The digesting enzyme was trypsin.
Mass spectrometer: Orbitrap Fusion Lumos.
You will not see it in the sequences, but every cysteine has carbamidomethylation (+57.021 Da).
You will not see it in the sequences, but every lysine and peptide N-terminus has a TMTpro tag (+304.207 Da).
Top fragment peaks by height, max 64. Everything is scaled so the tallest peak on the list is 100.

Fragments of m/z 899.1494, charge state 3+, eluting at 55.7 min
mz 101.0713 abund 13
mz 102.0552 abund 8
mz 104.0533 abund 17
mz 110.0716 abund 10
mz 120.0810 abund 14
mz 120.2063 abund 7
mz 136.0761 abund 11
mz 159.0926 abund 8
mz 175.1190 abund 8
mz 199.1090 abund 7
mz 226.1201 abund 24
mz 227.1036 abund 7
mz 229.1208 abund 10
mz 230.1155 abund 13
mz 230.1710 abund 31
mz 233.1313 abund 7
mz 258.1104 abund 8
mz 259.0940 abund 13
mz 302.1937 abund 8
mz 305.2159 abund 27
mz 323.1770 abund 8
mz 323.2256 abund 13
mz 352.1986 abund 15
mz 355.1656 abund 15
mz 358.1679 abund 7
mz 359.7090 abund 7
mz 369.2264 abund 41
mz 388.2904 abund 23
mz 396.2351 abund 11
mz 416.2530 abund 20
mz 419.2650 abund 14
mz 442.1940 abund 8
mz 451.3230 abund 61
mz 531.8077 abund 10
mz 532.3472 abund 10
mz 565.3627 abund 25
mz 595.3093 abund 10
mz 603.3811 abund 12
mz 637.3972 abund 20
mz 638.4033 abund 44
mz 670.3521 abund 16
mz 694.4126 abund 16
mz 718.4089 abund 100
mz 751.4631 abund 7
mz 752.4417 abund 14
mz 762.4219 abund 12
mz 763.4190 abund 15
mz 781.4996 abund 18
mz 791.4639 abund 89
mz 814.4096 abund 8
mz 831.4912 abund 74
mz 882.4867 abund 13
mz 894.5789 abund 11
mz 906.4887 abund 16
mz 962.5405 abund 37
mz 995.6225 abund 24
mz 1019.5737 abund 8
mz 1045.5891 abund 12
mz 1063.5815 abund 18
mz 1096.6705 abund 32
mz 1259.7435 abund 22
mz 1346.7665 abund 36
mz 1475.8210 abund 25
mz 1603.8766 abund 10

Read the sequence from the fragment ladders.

At charge 3+, a precursor m/z of 899.1494 gives a neutral mass of 2694.426 Da.

Take water plus a proton (19.018) as the start and read the y series from the C-terminus:
y1 451.3230: +432.3052 = K(+304.21)
y2 565.3627: +114.0397 = N
y3 694.4126: +129.0499 = E
y4 791.4639: +97.0513 = P
y5 906.4887: +115.0248 = D
y6 1019.5737: +113.0850 = L/I
From the final y ion to the full peptide (MH+): 1675.86 = a gap of unknown composition

b ladder, read from the N-terminal end, beginning with a proton (1.007):
b1 419.2650: +418.2577 = N with the terminal +304.21
b2 532.3472: +113.0822 = L/I
b3 603.3811: +71.0339 = A
b4 718.4089: +115.0278 = D
b5 831.4912: +113.0823 = L/I
b6 962.5405: +131.0493 = M
b7 1063.5815: +101.0410 = T

Across the two ladders, b 1063.5815 to the complement of y 1019.5737: 613.29 = a gap of unknown composition

What the steps support is NLADLMT[gap 613.29]LDPENK; they leave the rest open. I and L are not distinguished.

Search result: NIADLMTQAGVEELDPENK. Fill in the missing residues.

613.29 Da is QAGVEE, whose residues add up to 613.271.
Peptide mass: 2694.403 Da (calculated).

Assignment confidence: 0.99
Explained peaks: immonium Q at 101.0713, immonium E at 102.0552, immonium M at 104.0533, int. PE-CO at 199.1090, int. PE at 227.1036, int. DL at 229.1208, int. TQ at 230.1155, int. EE at 259.0940, intact tag at 305.2159, y4^2+ at 396.2351, b1 at 419.2650, y1 at 451.3230, b2 at 532.3472, y2 at 565.3627, b3 at 603.3811, y3 at 694.4126, b4 at 718.4089, y4 at 791.4639, b5 at 831.4912, y5 at 906.4887, b6 at 962.5405, y6 at 1019.5737, b7 at 1063.5815